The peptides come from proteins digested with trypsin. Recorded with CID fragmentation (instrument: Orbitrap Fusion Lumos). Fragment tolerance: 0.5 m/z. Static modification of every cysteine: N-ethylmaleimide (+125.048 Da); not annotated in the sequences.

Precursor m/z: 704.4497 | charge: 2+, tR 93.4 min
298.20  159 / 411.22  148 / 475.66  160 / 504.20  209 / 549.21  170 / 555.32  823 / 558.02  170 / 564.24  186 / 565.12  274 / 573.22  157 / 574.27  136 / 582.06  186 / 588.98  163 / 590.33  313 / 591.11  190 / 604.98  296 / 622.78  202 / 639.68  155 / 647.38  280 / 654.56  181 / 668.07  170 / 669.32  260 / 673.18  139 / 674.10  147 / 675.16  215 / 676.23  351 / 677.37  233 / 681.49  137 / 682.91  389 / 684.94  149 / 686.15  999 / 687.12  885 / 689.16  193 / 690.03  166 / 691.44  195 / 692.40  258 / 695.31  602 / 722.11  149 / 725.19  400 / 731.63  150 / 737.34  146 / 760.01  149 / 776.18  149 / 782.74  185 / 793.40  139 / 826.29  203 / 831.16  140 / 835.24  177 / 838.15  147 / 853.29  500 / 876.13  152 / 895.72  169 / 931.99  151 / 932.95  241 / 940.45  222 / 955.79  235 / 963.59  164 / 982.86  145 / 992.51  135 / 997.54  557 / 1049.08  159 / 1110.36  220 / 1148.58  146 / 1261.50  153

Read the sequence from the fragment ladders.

The precursor ion (m/z 704.4497, charge 2+) has a neutral mass of 1406.885 Da.

We read the y series from the C-terminus, starting from water plus a proton (19.018):
y? 555.32: +536.30 = a stretch of undetermined residues
y? 668.07: +112.75 = L/I
y? 725.19: +57.12 = G
y? 826.29: +101.10 = T
y? 940.45: +114.16 = perhaps N, or G + G
y? 997.54: +57.09 = G
y? 1110.36: +112.82 = L/I
From: last y ion; to: whole peptide (MH+); difference: 297.53 = a stretch of undetermined residues

b fragments, read from the N-terminus, starting with one proton (1.007):
b? 298.20: +297.19 = a stretch of undetermined residues
b? 411.22: +113.02 = L/I
b? 582.06: +170.84 = a mass that would fit G + N
b? 853.29: +271.23 = a mass that would fit D + R
b? 1148.58: +295.29 = a stretch of undetermined residues
b? 1261.50: +112.92 = L/I
Remaining mass between the last b ion and MH+ - H2O: 128.38 = K/Q

These singly charged ions give only part of the sequence: <gap 297.19>LG<gap 114.16>TGL<gap 295.29>L(K/Q). L stands for leucine or isoleucine, which have the same mass.

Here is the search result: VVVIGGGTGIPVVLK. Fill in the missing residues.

297.19: VVV, 297.205 by calculation
114.16: GG, 114.043 by calculation
295.29: PVV, 295.190 by calculation
The peptide's calculated mass is 1406.886 Da.

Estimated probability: 0.99
Annotation: 555.32 is y5; 668.07 is y6 +I; 725.19 is y7 +G; 826.29 is y8 +T; 940.45 is y10 +GG; 997.54 is y11 +G; 1110.36 is y12 +I; 298.20 is b3 +VVV; 411.22 is b4 +I; 582.06 is b7 +GGG; 853.29 is b10 +TGI; 1148.58 is b13 +PVV; 1261.50 is b14 +L; 564.24 is b7-H2O; 722.11 is b9-H2O; 835.24 is b10-H2O; 695.31 is precursor-H2O++